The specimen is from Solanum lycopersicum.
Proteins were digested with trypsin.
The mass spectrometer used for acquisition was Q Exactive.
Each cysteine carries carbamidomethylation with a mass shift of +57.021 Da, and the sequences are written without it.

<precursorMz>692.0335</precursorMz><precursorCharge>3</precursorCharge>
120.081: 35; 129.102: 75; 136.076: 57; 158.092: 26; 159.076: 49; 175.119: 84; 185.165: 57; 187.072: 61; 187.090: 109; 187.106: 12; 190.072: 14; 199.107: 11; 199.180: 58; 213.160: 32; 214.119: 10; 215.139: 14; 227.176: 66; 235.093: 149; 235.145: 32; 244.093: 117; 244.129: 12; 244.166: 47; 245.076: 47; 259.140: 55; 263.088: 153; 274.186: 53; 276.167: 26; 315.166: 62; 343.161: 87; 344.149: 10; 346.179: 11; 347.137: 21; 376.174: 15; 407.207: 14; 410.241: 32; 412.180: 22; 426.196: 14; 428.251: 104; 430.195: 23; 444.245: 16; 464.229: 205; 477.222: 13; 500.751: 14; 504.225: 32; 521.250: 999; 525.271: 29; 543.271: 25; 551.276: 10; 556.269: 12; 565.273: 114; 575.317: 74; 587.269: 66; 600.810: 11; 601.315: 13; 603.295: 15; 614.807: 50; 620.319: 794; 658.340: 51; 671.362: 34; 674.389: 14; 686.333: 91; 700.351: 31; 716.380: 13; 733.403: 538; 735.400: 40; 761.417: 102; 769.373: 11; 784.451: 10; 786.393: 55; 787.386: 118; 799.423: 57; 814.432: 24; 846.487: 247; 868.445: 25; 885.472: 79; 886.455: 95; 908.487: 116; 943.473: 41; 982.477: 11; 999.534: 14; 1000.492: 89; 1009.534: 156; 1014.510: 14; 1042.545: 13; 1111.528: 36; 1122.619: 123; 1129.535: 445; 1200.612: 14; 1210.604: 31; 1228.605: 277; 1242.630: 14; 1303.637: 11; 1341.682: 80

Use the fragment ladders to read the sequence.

The precursor ion (m/z 692.0335, charge 3+) has a neutral mass of 2073.079 Da.

y series (read from the C-terminus; start 19.018, water plus a proton):
y1 175.119: +156.101 = R
y2 276.167: +101.048 = T
y3 407.207: +131.040 = M
y4 464.229: +57.022 = G
y5 521.250: +57.021 = G
y6 620.319: +99.069 = V
y7 733.403: +113.084 = L/I
y8 846.487: +113.084 = L/I
Step from the last y ion to MH+: 1227.60 = a gap of unknown composition

b ions in order from the N-terminus, measured from a proton (1.007):
b 187.072: +186.065 = perhaps W, or A + D, or E + G (order unknown)
b 244.093: +57.021 = G
b 343.161: +99.068 = V
b 430.195: +87.034 = S
b 786.393: +356.198 = a gap of unknown composition
b 885.472: +99.079 = V
b 1000.492: +115.020 = D
b 1129.535: +129.043 = E
b 1228.605: +99.070 = V
b 1341.682: +113.077 = L/I

Reading, N- to C-terminus: {186.065}GVS{356.198}VDEVLLVGGMTR (unresolved stretches are given as masses). Any L could be I.

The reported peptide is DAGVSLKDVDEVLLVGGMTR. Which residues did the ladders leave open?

186.065: DA, 186.064 by calculation
356.198: LKD, 356.206 by calculation
Total: 2073.078 Da calculated, 2073.079 Da from the precursor.

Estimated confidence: 99%
Annotated peaks: y1-NH3 158.09, a2 159.08, y1 175.12, int(VL-CO) 185.17, b2 187.07, int(VS) 187.11, int(LL-CO) 199.18, int(VL) 213.16, int(VGG) 214.12, int(LL) 227.18, b3 244.09, int(KD) 244.13, int(DE) 245.08, y2-NH3 259.14, y2 276.17, a4 315.17, b4 343.16, int(GGMT) 347.14, y3 407.21, b5-H2O 412.18, b5 430.20, int(SLKD) 444.25, y4 464.23, b10++ 500.75, y5-NH3 504.23, y5 521.25, b6-H2O 525.27, b11-H2O++ 556.27, b11++ 565.27, y6-NH3 603.30, b12++ 614.81, y6 620.32, y7-NH3 716.38, y7 733.40, b8-NH3 769.37, b8 786.39, y15-NH3++ 814.43, y8 846.49, b9-NH3 868.45, b9 885.47, b10-H2O 982.48, b10 1000.49, b11-H2O 1111.53, b11 1129.54, a12 1200.61, b12-H2O 1210.60, b12 1228.61, b13 1341.68